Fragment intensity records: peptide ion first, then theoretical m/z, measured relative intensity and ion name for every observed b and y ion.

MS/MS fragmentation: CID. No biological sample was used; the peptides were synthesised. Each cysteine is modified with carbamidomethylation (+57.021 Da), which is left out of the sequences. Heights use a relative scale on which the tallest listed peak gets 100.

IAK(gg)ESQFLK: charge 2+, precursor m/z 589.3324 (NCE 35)
  185.128	2 = b2
  260.197	8 = y2
  278.658	1 = b4^2
  311.682	1 = y5^2
  376.203	1 = y6^2
  407.265	13 = y3
  427.266	31 = b3
  459.738	3 = b7^2
  497.272	100 = y7^2
  516.280	4 = b8^2
  532.790	90 = y8^2
  535.324	9 = y4
  556.309	20 = b4
  622.356	22 = y5
  643.341	3 = b5
  751.398	40 = y6
  771.400	8 = b6
  918.468	11 = b7
  993.536	14 = y7
  1031.552	20 = b8
  1064.573	3 = y8

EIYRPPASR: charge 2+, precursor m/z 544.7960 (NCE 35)
  175.119	8 = y1
  215.624	11 = y4^2
  243.134	4 = b2
  262.151	2 = y2
  264.150	5 = y5^2
  281.653	1 = b4^2
  333.188	3 = y3
  342.201	2 = y6^2
  406.197	2 = b3
  423.733	5 = y7^2
  430.241	8 = y4
  457.740	1 = b8^2
  480.275	48 = y8^2
  527.294	100 = y5
  562.298	21 = b4
  659.351	4 = b5
  827.441	3 = b7
  846.458	1 = y7
  914.473	13 = b8

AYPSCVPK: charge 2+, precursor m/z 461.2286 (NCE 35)
  235.108	26 = b2
  244.166	1 = y2
  344.178	100 = y6^2
  590.297	1 = y5
  678.292	1 = b6
  687.349	74 = y6

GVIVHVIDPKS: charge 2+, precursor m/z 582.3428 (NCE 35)
  270.181	2 = b3
  331.198	44 = y3
  446.225	3 = y4
  447.756	1 = y8^2
  465.774	2 = b9^2
  504.298	3 = y9^2
  506.309	3 = b5
  529.821	4 = b10^2
  553.832	2 = y10^2
  559.309	2 = y5
  605.377	7 = b6
  658.377	2 = y6
  718.461	8 = b7
  795.436	5 = y7
  833.488	100 = b8
  894.504	2 = y8
  930.541	1 = b9

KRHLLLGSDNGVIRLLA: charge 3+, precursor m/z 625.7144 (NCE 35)
  203.139	2 = y2
  236.666	1 = y4^2
  268.177	3 = b4^2
  285.203	3 = b2
  316.223	5 = y3
  324.719	9 = b5^2
  342.742	2 = y6^2
  371.253	1 = y7^2
  381.261	23 = b6^2
  409.772	7 = b7^2
  422.262	2 = b3
  428.274	1 = y8^2
  453.288	8 = b8^2
  472.324	19 = y4
  510.801	33 = b9^2
  529.304	3 = y10^2
  535.346	11 = b4
  557.814	29 = y11^2
  567.823	28 = b10^2
  585.408	54 = y5
  596.333	100 = b11^2
  614.356	32 = y12^2
  645.867	38 = b12^2
  648.430	18 = b5
  670.898	3 = y13^2
  684.477	12 = y6
  702.410	17 = b13^2
  727.440	3 = y14^2
  741.498	25 = y7
  761.514	9 = b6
  780.460	17 = b14^2
  795.970	14 = y15^2
  818.536	8 = b7
  837.002	39 = b15^2
  855.541	26 = y8
  874.021	14 = y16^2
  893.544	17 = b16^2
  905.568	2 = b8
  970.568	6 = y9
  1020.595	3 = b9
  1057.600	4 = y10
  1114.621	11 = y11
  1227.706	2 = y12

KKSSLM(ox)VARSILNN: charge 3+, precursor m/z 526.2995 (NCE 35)
  247.104	7 = y2
  257.197	1 = b2
  344.229	1 = b3
  346.194	3 = b6^2
  360.188	4 = y3
  395.728	5 = b7^2
  431.261	4 = b4
  443.759	2 = y8^2
  473.272	2 = y4
  509.297	16 = b9^2
  517.277	24 = y9^2
  544.345	2 = b5
  552.813	3 = b10^2
  609.355	34 = b11^2
  660.851	2 = y12^2
  665.897	38 = b12^2
  691.381	4 = b6
  716.405	6 = y6
  722.919	100 = b13^2
  724.898	5 = y13^2
  787.442	2 = y7
  790.449	2 = b7
  886.510	3 = y8